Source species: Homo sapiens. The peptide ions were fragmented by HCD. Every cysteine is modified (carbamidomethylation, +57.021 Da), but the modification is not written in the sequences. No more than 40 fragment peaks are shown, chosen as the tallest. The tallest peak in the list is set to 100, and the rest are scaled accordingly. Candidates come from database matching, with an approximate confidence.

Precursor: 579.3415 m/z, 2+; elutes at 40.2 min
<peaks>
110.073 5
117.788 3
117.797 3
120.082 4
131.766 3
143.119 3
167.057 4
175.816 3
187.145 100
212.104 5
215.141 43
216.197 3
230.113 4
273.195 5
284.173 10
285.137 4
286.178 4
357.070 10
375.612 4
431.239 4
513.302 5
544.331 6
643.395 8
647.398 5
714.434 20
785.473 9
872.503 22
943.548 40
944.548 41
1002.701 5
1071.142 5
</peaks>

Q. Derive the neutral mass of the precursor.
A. By the relation M = (m/z − 1.00728) × 2, M is 1156.668 Da.

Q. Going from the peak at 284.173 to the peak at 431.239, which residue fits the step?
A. A difference of 147.066 is observed; it matches phenylalanine (F), residue mass 147.068.

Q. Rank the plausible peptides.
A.
- TLASAAVLFHK [high, 99%]

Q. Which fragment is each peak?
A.
imm H: 110.073
imm F: 120.082
a2: 187.145
internal ASA-H2O: 212.104
b2: 215.141
internal ASA: 230.113
y2: 284.173
internal FH: 285.137
b3: 286.178
y3: 431.239
y4: 544.331
y5: 643.395
y6: 714.434
y7: 785.473
y8: 872.503
y9: 943.548
y9 iso1: 944.548

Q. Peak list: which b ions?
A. b2 and b3.